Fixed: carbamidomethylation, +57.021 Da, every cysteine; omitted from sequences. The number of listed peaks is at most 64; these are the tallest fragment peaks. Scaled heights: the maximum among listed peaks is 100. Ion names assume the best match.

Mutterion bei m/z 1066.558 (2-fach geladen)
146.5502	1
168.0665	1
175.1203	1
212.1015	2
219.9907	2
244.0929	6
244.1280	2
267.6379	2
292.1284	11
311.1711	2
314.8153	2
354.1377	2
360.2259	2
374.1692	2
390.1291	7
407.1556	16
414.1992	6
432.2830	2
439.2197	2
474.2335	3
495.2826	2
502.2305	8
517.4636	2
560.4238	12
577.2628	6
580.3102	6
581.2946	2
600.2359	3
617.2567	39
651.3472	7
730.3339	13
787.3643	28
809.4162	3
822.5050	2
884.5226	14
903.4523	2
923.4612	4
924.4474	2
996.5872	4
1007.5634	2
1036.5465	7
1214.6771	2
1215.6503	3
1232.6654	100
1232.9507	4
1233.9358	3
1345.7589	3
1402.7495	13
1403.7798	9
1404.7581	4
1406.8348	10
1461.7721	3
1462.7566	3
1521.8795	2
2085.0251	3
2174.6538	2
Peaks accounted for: 360.23 (y3); 580.31 (y5); 651.35 (y6); 809.42 (y8); 923.46 (y9); 1036.55 (y10); 1232.67 (y12); 1345.76 (y13); 374.17 (b3); 502.23 (b4); 617.26 (b5); 730.33 (b6); 787.36 (b7); 1215.65 (y12-NH3); 600.24 (b5-NH3); 474.23 (a4); 244.09 (int QD); 292.13 (int YQ); 407.16 (int YQD); 414.20 (int QDLG)
ID: (pyro)-QVYQDLGIPVLNSAAGYNVK (confidence 99%)
Molecular formula: C97H150N24O30
Share of listed intensity explained: 67%
Cleavages seen: 12 of 19
From protein: AT-rich interactive domain-containing protein 4B (ARID4B, Q4LE39)
Protein positions: 364-383
Protein's organism: Homo sapiens
Order not fixed by the main ion series: Q1-Y3, P9-V10, S13-A14, G16-Y17, N18-K20

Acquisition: The analysed material came from Homo sapiens. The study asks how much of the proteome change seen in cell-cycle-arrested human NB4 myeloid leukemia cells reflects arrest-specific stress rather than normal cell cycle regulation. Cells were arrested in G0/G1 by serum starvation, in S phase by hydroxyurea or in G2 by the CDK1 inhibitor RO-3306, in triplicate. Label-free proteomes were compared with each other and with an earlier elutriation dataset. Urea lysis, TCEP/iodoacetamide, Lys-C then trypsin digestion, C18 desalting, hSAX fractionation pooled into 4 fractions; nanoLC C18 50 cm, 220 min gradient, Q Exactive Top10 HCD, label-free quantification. Sample details: strain: NB4; material: cells; medium: RPMI-1640; method: label-free nanoLC-MS/MS, Q Exactive, Top10 HCD. The digestion used trypsin. Peptides were fragmented with HCD.